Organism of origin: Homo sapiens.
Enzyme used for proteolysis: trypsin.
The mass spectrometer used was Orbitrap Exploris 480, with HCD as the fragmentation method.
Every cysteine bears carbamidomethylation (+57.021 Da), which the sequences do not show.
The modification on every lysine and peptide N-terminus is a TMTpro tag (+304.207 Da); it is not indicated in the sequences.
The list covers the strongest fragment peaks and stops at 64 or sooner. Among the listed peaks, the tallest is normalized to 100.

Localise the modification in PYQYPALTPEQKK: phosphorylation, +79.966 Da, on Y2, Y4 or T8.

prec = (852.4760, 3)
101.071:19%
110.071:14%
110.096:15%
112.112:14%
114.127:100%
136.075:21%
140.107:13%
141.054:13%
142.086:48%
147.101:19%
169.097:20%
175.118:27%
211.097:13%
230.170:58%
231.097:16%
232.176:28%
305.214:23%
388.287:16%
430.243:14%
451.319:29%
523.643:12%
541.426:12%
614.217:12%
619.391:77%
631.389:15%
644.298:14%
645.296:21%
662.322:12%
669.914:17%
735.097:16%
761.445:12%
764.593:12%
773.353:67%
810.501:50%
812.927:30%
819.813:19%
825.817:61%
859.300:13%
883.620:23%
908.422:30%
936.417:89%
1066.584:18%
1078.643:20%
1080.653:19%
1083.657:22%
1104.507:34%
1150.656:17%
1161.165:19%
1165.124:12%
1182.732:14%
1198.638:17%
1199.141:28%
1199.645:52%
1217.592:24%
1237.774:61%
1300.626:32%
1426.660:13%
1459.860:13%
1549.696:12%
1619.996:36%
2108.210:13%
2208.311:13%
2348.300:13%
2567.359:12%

The site is Y2, that is, PY(ph)QYPALTPEQKK. b2 at 645.296 and b3 at 773.353 can be explained by Y2 but not by Y4. When tested against b3 at 773.353, y9 2+ at 810.501 and b4 at 936.417, the placement at Y2 holds and the placement at T8 does not.

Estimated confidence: 99%
Explained peaks: 101.071 -> imm. Q, 136.075 -> imm. Y, 305.214 -> intact tag, 451.319 -> y1, 619.391 -> y5 2+, 645.296 -> b2, 669.914 -> y6 2+, 773.353 -> b3, 810.501 -> y9 2+, 819.813 -> prec-H3PO4 3+, 883.620 -> y2, 908.422 -> a4, 936.417 -> b4, 1104.507 -> b6, 1217.592 -> b7, 1237.774 -> y5, 1300.626 -> b8-H2O, 1619.996 -> y9